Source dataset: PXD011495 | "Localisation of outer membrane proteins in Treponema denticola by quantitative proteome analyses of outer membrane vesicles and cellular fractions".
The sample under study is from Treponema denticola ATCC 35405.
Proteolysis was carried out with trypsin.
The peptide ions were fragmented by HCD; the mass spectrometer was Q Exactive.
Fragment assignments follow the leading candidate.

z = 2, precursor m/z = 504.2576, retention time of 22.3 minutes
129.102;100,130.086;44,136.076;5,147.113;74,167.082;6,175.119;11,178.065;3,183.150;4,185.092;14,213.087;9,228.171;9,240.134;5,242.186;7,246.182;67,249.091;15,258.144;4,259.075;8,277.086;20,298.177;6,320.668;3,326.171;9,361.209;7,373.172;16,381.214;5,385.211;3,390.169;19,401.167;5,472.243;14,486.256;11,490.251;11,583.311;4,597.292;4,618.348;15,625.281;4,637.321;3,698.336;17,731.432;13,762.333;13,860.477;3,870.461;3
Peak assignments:
ion	m/z
y(1)-H2O	129.102
y(1)	147.113
y(2)	246.182
y(1)-NH3	130.086
b(2)	277.086
b(3)	390.169
b(6)-CH4SO	698.336
internal KED	373.172
a(2)	249.091
y(5)	618.348
y(4)-H2O	472.243
y(6)	731.432
b(6)	762.333
y(4)	490.251
internal IKED	486.256
y(2)-H2O	228.171
b(2)-CH4SO	213.087
b(3)-CH4SO	326.171
b(2)-H2O	259.075
y(3)	361.209
internal IK	242.186
internal KE-H2O	240.134
internal KE	258.144
b(5)-CH4SO	583.311
y(7)	860.477
Proposed sequence: M(+15.99)EIKEDVK - almost certain, 99%
Mods: oxidation on M1
Monoisotopic mass: 1006.5005 Da
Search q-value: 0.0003
From protein: Glycine cleavage system H protein (gcvH, Q73M83)
Position in protein: 1-8
Organism: Treponema denticola
Measured neutral mass: 1006.501 Da